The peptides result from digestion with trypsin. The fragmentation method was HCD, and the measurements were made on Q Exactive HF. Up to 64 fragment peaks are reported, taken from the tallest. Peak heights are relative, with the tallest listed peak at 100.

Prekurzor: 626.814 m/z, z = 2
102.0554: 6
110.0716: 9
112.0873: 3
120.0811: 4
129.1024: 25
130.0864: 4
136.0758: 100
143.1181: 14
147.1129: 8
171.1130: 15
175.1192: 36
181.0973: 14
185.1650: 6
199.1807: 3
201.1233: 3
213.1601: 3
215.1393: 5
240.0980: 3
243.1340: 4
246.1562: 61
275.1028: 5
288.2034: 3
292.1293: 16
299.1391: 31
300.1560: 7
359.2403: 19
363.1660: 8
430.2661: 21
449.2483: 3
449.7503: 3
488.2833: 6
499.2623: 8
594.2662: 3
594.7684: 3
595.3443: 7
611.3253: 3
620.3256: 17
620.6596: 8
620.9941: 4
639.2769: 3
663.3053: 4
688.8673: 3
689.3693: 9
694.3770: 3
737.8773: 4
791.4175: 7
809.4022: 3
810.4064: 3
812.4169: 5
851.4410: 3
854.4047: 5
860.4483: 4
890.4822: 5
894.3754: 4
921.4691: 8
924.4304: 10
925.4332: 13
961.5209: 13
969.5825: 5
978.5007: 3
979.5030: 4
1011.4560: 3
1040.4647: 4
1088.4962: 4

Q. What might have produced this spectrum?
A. GLEVSKC[Trioxidation]EIAR [probable]

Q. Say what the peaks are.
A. imm(E) (102.0554), imm(R-NH3) (112.0873), a2 (143.1181), b2 (171.1130), y1 (175.1192), y2 (246.1562), b3 (300.1560), y3 (359.2403), y4 (488.2833), y5 (639.2769), y7 (854.4047)